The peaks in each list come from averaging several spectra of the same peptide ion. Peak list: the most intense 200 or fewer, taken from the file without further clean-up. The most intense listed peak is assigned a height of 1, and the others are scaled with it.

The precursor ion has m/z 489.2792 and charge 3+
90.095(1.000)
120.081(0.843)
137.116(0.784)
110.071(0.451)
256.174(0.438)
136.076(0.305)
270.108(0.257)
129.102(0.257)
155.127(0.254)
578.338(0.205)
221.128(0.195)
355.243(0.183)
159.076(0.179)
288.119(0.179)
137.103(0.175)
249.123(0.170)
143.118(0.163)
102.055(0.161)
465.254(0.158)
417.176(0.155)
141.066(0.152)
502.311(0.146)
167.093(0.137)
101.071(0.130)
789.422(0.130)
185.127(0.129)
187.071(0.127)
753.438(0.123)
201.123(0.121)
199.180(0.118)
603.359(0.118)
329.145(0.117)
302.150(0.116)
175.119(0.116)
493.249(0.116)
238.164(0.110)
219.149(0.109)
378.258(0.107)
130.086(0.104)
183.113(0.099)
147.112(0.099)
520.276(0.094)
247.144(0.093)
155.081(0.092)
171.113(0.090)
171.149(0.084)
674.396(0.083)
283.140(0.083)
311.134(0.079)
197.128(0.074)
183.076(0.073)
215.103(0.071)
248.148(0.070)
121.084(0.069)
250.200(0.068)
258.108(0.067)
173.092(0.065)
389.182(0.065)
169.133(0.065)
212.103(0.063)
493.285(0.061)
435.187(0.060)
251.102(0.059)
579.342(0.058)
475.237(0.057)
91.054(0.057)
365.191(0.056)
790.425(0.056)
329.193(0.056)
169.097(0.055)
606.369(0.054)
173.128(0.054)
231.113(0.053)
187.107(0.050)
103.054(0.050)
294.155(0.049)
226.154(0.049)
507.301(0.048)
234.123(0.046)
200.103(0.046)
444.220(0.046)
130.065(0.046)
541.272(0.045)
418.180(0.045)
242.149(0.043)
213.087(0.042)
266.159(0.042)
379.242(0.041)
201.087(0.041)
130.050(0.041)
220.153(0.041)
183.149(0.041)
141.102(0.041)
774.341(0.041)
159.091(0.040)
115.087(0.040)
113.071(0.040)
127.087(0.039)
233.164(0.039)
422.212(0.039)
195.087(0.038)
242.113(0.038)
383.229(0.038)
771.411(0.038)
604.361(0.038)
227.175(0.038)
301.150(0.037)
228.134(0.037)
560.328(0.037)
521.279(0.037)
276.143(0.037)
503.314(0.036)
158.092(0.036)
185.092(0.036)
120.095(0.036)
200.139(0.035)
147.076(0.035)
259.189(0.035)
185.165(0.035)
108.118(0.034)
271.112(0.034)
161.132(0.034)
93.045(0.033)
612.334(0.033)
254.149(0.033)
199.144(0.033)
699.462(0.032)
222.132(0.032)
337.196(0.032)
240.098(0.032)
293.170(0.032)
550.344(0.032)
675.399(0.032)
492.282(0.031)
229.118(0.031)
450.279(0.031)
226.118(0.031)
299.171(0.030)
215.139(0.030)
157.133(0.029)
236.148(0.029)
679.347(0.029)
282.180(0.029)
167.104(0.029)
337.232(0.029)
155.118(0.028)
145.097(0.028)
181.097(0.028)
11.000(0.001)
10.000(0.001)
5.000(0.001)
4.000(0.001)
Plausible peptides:
1) LK[Label:13C(6)15N(2)]EAGAVDATFVTK[Label:13C(6)15N(2)] (99%)
Elemental formula: C53[13C]12H108N12[15N]4O21
Calculated mass: 1464.8159 Da
Explained intensity: 29%
From protein: Multiphosphoryl transfer protein (fruB, P69811)
Protein positions: 175-188
Residues whose order the peaks leave open: L1-K2
Annotation: 155.127 is y1 | 256.174 is y2 | 355.243 is y3 | 502.311 is y4 | 603.359 is y5 | 674.396 is y6 | 789.422 is y7 | 250.200 is b2 | 379.242 is b3 | 450.279 is b4 | 507.301 is b5 | 578.338 is b6 | 137.116 is y1-H2O | 238.164 is y2-H2O | 337.232 is y3-H2O | 771.411 is y7-H2O | 560.328 is b6-H2O | 550.344 is a6 | 200.103 is int(AGA) | 228.134 is int(GAV) | 240.098 is int(EAG-H2O) | 258.108 is int(EAG) | 270.108 is int(DAT-H2O) | 288.119 is int(DAT) | 299.171 is int(AGAV) | 329.145 is int(EAGA) | 337.196 is int(K[Label:13C(6)15N(2)]EA) | 435.187 is int(DATF) | 102.055 is E immonium | 271.112 is int(DAT-H2O) M+1 | 503.314 is y4 M+1 | 579.342 is b6 M+1 | 604.361 is y5 M+1 | 675.399 is y6 M+1 | 790.425 is y7 M+1

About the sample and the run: Sample organism: Escherichia coli. Acquired with HCD fragmentation.